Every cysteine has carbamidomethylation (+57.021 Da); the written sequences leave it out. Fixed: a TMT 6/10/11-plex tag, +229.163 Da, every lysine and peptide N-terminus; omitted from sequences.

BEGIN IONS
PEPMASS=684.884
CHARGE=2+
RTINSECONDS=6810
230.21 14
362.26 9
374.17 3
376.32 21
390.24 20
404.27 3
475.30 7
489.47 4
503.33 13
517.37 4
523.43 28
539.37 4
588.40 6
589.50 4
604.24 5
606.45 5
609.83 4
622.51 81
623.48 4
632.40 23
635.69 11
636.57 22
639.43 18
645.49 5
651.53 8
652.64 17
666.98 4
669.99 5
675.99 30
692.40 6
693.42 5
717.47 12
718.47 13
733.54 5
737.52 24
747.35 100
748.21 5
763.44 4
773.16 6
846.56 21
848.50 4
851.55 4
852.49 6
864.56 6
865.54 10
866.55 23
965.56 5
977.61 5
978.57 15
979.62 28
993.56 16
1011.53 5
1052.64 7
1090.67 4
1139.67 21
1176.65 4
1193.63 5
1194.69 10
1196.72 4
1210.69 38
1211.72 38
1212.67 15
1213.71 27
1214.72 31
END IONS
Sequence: CIEDVFK
P(correct): 99%
Runners-up: -
Molecular formula: C56[13C]8H103N11[15N]2O17S
Calculated mass: 1367.7525 Da
Intensity explained: 51%
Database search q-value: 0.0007
From protein: Transport and Golgi organization protein 6 homolog (TANGO6, Q9C0B7)
Protein positions: 453-459
Taxon: Homo sapiens
Fragment annotation: 362.26 a1, 376.32 y1, 390.24 b1, 475.30 a2, 503.33 b2, 523.43 y2, 622.51 y3, 623.48 y3 isotope, 632.40 b3, 675.99 parent-H2O++, 737.52 y4, 747.35 b4, 748.21 b4 isotope, 846.56 b5, 848.50 y5-H2O, 866.55 y5, 965.56 a6, 979.62 y6, 993.56 b6

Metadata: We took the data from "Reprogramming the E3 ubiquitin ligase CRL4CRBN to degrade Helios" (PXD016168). Origin (species): Homo sapiens. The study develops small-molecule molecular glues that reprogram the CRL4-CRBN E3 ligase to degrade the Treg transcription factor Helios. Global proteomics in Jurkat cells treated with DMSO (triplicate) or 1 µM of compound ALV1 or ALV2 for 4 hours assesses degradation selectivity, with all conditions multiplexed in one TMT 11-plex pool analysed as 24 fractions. Experimental condition: run type: fraction series; strain: Jurkat; material: cells; health: T-cell acute lymphoblastic leukemia cell line; time: 4 hours; tmt channels: vehicle (DMSO) x3, ALV1 1 µM, ALV2 1 µM; fraction: 12. The peptides come from proteins digested with trypsin. Instrument = Orbitrap Fusion Lumos; fragmentation = CID. Fragment masses are of low resolution, good to about 0.5 m/z.